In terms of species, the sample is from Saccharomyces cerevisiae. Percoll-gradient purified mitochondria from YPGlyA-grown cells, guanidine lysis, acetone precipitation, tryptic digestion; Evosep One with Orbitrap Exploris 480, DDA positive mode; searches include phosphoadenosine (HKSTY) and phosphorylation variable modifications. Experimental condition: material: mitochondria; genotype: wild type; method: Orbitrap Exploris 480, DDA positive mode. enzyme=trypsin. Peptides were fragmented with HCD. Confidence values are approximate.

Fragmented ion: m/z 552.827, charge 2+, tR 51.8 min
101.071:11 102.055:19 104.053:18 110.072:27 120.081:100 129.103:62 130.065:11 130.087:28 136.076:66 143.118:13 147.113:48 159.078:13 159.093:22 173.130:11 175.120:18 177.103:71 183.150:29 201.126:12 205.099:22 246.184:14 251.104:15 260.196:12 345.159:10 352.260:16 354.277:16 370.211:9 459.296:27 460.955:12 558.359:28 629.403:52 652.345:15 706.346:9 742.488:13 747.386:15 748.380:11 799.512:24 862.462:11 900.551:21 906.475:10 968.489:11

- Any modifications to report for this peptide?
  Nope.

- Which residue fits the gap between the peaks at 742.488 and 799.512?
  Difference 57.024, in line with glycine (G) (residue mass 57.021).

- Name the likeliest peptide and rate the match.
  GFTGLAVGAALK
Match confidence: 0.99
Other candidates: none

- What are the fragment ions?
  m/z 120.081: imm. F
m/z 129.103: y1-H2O
m/z 130.087: y1-NH3
m/z 147.113: y1
m/z 159.078: int. TG
m/z 177.103: a2
m/z 205.099: b2
m/z 260.196: y2
m/z 345.159: b4-H2O
m/z 459.296: y5
m/z 558.359: y6
m/z 629.403: y7
m/z 742.488: y8
m/z 799.512: y9
m/z 900.551: y10

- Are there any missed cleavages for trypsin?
  Count: 0.

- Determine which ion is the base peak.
  m/z 120.081 represents imm. F, namely the immonium ion of phenylalanine.

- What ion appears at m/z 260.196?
  It is y2 at m/z 260.196: the last 2 residues (LK), charge 1+.